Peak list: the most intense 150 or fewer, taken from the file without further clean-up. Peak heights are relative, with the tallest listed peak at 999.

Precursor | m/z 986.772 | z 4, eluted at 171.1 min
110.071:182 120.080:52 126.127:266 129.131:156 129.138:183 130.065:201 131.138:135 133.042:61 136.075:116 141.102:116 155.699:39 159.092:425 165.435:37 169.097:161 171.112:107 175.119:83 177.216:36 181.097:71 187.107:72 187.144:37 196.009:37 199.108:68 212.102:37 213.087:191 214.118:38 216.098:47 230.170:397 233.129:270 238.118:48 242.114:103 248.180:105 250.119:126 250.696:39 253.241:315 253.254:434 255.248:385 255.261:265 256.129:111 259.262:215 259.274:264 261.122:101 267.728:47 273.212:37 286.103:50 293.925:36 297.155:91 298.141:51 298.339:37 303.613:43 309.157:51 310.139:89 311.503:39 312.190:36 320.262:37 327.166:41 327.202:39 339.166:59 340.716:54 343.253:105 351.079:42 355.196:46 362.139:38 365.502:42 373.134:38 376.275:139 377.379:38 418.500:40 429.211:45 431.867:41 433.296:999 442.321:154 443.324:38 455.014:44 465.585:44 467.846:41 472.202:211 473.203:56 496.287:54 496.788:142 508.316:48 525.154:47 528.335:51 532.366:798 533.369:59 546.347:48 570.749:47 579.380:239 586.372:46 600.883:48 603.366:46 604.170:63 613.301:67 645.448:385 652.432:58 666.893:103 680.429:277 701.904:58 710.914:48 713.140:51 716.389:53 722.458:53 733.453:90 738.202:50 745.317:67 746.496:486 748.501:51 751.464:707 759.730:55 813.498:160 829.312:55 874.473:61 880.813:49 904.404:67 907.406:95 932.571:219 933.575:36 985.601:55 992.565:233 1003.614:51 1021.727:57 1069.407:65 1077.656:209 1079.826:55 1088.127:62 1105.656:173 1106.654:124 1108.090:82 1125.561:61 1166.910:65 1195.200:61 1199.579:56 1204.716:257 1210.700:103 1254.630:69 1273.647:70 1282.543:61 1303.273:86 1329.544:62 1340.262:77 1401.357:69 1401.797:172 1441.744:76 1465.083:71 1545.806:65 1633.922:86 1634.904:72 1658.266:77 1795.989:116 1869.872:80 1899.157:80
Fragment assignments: y2 (433.296), y3 (532.366), b5 (751.464), y5 (746.496), imm W (159.092), whole tag (230.170), y4 (645.448), b4 (680.429), int. YP-CO (233.129), reporter (126.127), b10 (1204.716), b3 (579.380), b8 (992.565), y6 (932.571), int. PASTD (472.202), a9 (1077.656), int. PD (213.087), reporter (129.138), imm H (110.071), b9 (1105.656), b12-H2O (1401.797), int. AP (169.097), reporter (129.131), b2 (442.321), b8^2 (496.788), y1 (376.275), reporter (131.138), b9 13C (1106.654), imm Y (136.075), int. AP-CO (141.102), b15 (1795.989), int. APS (256.129), int. GI (171.112), b1 (343.253), b11^2 (666.893), int. PSG (242.114), int. YP (261.122), b5-H2O (733.453), int. PDP (310.139), int. SV (187.107), imm C(cam) (133.042), y3 13C (533.369), a4 (652.432), b12-NH3^2 (701.904), int. YPDP (473.203), b4^2 (340.716), int. APS-H2O (238.118), int. QS (216.098), int. PSGI (355.196), int. QSVN (429.211), int. VN (214.118), b2 13C (443.324), y6 13C (933.575)
Hits: {"(+229.16)-IVHTAPSGIVQSVNYPDPYPASTDC(+57.02)LWTIVGK(+229.16)": "high"}
Modifications: a TMT 6/10/11-plex tag on the N-terminus, carbamidomethylation on C25 and a TMT 6/10/11-plex tag on K32 | Calculated mass: 3943.0596 Da | Intensity explained: 58% | Cleavages seen: 16 of 31 | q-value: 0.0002 | Protein's organism: Mytilus galloprovincialis | Stretches of unproven order: P6-G8, S12-Y15, P16-L26

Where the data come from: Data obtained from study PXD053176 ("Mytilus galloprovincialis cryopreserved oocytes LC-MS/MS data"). The sample under study is from Mytilus galloprovincialis. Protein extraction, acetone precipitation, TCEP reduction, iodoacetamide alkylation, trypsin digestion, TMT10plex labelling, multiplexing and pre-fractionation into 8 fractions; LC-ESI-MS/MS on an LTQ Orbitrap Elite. Sample details: material: oocytes; multiplexed conditions: seawater control, DMSO 1.5 M, ethylene glycol 1.5 M, each cryoprotectant with flash freezing or monitored slow freezing; fraction: 7. Cleavage enzyme: trypsin. What were the spectra measured on? LTQ Orbitrap Elite.